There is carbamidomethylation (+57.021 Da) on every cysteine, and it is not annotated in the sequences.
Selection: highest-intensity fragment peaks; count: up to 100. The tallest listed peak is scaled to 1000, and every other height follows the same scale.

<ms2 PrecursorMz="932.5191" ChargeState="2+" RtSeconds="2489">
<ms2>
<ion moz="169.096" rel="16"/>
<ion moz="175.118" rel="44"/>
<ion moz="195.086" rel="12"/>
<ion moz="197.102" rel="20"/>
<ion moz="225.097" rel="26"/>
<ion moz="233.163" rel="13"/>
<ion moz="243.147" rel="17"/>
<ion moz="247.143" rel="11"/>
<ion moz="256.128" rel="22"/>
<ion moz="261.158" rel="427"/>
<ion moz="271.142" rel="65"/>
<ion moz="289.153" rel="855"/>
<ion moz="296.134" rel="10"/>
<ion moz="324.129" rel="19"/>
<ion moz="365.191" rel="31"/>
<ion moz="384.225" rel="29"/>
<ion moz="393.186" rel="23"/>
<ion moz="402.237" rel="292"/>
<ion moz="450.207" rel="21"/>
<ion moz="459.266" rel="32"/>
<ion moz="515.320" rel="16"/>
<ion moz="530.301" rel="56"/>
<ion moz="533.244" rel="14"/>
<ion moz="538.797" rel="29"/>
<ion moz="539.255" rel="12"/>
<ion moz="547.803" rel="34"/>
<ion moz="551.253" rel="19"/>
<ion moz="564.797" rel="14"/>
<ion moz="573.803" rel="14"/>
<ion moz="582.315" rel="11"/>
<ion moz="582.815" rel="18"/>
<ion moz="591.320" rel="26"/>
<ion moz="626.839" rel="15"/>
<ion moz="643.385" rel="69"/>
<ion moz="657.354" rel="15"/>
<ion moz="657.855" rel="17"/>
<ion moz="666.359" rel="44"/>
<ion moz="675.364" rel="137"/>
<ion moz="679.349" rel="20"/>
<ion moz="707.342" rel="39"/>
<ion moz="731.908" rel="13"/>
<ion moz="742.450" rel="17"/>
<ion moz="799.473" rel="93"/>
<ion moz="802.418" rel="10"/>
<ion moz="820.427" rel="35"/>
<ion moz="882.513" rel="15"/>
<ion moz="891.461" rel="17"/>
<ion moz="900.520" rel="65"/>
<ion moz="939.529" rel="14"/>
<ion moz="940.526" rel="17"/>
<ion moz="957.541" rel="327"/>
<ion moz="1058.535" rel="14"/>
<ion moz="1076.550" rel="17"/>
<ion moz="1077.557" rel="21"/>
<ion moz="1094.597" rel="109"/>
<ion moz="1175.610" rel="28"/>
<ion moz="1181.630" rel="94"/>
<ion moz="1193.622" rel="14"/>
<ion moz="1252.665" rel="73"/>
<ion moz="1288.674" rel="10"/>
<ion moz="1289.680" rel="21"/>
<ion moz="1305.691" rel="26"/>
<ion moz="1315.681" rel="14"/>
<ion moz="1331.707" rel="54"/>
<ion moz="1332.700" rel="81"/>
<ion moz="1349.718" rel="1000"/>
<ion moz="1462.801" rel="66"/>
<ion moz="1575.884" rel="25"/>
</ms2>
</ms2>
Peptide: [Acetyl]-VFLIPASHGTGVIAGGAVR
ID confidence: high, 90%
Molecular formula: C85H138N24O23
Monoisotopic mass: 1863.0367 Da
Mass error: -7.0 ppm
Share of listed intensity explained: 90%
Protein: Small ribosomal subunit protein uS5 (rpsE, A5FN04)
Organism: Flavobacterium johnsoniae
Precursor neutral mass: 1863.024 Da
Residues the ladder does not order: V1-F2, G16-V18
Peak assignments:
169.10 int PA
175.12 y1
195.09 int HG
197.10 int SH-CO
225.10 int SH
256.13 int PAS
261.16 a2
271.14 b2-H2O
289.15 b2
296.13 int ASH
384.23 b3-H2O
393.19 int PASH
402.24 b3
450.21 int PASHG
459.27 y5
515.32 b4
530.30 y6
538.80 y12-H2O^2+
547.80 y12^2+
551.25 int PASHGT
582.32 y13-H2O^2+
591.32 y13^2+
626.84 y14^2+
643.39 y7
666.36 y15-H2O^2+
675.36 y15^2+
731.91 b15^2+
742.45 y8
799.47 y9
882.51 y10-H2O
900.52 y10
939.53 y11-H2O
940.53 y11-H2O isotope
957.54 y11
1094.60 y12
1181.63 y13
1252.67 y14
1331.71 y15-H2O
1332.70 y15-NH3
1349.72 y15
1462.80 b15
1575.88 y17

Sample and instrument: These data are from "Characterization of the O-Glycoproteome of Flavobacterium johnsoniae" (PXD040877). Sampled organism(s): Flavobacterium johnsoniae UW101. Experimental condition: strain: UW101; material: soluble fraction; extract: SDS-PAGE gel bands, trypsin digest. The digestion used trypsin. Tandem mass spectra were obtained on Orbitrap Fusion Lumos.